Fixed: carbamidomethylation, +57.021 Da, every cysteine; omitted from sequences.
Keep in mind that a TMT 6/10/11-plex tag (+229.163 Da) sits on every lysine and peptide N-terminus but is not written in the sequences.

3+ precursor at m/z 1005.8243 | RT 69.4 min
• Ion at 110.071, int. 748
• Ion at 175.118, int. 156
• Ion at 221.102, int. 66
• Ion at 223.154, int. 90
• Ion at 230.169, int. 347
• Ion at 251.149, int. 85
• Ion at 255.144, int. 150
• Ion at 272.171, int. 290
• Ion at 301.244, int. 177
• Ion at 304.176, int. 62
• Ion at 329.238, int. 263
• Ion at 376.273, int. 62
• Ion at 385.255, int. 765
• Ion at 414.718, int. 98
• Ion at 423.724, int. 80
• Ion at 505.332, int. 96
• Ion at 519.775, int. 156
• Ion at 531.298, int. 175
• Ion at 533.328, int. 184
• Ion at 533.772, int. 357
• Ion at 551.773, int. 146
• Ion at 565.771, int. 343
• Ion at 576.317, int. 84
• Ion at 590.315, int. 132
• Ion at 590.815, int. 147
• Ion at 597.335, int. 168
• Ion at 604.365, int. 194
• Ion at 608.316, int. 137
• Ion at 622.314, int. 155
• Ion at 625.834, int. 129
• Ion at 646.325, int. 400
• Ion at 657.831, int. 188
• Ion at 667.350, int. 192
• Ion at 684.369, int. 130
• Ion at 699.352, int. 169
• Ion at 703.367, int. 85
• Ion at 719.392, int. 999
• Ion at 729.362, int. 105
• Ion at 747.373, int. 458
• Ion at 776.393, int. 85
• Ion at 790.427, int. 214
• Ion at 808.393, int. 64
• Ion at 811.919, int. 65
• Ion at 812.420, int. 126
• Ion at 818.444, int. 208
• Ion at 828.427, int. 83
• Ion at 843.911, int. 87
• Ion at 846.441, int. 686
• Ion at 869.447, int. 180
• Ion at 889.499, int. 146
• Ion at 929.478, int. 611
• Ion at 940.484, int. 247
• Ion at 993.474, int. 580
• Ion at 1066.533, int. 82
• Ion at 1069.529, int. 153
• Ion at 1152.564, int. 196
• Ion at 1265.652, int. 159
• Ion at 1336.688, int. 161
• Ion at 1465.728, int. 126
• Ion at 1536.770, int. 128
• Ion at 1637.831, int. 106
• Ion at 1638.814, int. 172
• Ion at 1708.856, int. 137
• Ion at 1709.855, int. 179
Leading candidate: VSDDTVM(+15.99)HLATAEALM(+15.99)EAGQSPDLPR - 99%
Calculated monoisotopic mass: 3014.4528 Da; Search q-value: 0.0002; Protein: ADP-ribosylhydrolase ARH1 (Adprh, P54923); Species: Mus musculus; Neutral mass: 3014.451 Da
Annotated peaks:
ion	m/z
y1	175.118
y2	272.171
y3	385.255
y5	597.335
y6	684.369
y7	812.420
y8	869.447
y9	940.484
y10	1069.529
b1	329.238
b3	531.298
b4	646.325
b5	747.373
b6	846.441
b7	993.474
b8++	565.771
b9++	622.314
b10++	657.831
b13++	808.393
b14++	843.911
y2-NH3	255.144
y11-CH4SO	1152.564
y12-CH4SO	1265.652
y13-CH4SO	1336.688
y14-CH4SO	1465.728
y15-CH4SO	1536.770
y17-CH4SO	1708.856
b5-H2O	729.362
b6-H2O	828.427
b7-CH4SO	929.478
b8-CH4SO	1066.533
b11-H2O++	699.352
a1	301.244
a6	818.444
int(HL-CO)	223.154
int(HL)	251.149
imm H	110.071
cleaved tag	230.169
y17-CH4SO M+1	1709.855

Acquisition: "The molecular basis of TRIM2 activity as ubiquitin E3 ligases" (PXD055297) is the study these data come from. The study covers Homo sapiens and Mus musculus. Sample conditions: method: TMT isobaric labelling, high pH reversed-phase fractionation, nanoLC-MS/MS DDA; fraction: fraction 10. Protease for the digest: trypsin. Fragmentation by HCD.